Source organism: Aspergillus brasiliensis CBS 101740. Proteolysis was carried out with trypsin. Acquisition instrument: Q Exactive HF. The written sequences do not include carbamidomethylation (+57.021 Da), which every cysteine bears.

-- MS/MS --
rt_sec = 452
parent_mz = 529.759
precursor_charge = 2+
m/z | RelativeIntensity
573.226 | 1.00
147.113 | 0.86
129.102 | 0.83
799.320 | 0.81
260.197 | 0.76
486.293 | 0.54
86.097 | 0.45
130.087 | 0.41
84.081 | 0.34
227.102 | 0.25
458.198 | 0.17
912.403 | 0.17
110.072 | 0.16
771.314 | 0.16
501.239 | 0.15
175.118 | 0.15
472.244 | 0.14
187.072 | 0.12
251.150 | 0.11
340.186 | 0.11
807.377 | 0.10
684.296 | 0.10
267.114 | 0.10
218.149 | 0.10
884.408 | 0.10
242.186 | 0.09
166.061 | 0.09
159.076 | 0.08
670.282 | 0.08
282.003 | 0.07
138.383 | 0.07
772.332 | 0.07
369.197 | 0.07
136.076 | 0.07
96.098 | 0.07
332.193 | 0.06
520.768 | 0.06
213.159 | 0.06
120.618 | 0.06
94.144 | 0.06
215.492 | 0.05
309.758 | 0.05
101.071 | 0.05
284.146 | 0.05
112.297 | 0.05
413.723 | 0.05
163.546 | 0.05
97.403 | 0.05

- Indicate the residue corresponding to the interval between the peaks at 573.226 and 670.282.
  gap=97.056; residue=proline (P); residue mass=97.053

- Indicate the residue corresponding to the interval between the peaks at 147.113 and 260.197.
  The residue mass of leucine or isoleucine (L/I) is 113.084, which matches the gap of 113.084.

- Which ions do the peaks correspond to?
  147.11 -> y_1+ +K, 260.20 -> y_2+ +L, 486.29 -> y_4+ +PE, 472.24 -> y_8++, 187.07 -> b_2+ +DA, 458.20 -> b_4+ +DR, 573.23 -> b_5+ +D, 670.28 -> b_6+ +P, 799.32 -> b_7+ +E, 912.40 -> b_8+ +L, 129.10 -> y_1-H2O+, 130.09 -> y_1-NH3+, 242.19 -> y_2-H2O+, 159.08 -> a_2+, 884.41 -> a_8+, 227.10 -> int. PE, 340.19 -> int. PEL, 84.08 -> immonium K-NH3, 86.10 -> immonium L/I

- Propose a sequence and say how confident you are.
  #1 DADRDPELK (confidence 99%)

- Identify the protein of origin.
  Uncharacterized protein (ASPBRDRAFT_119451, A0A1L9USW0), residues 377 to 385.

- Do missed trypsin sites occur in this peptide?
  Number missed: 1, directly after R4.

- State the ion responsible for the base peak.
  Ion b_5+ is the peak at m/z 573.226: the first 5 residues (DADRD), charge 1+.

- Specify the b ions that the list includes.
  b2, b4, b5, b6, b7 and b8.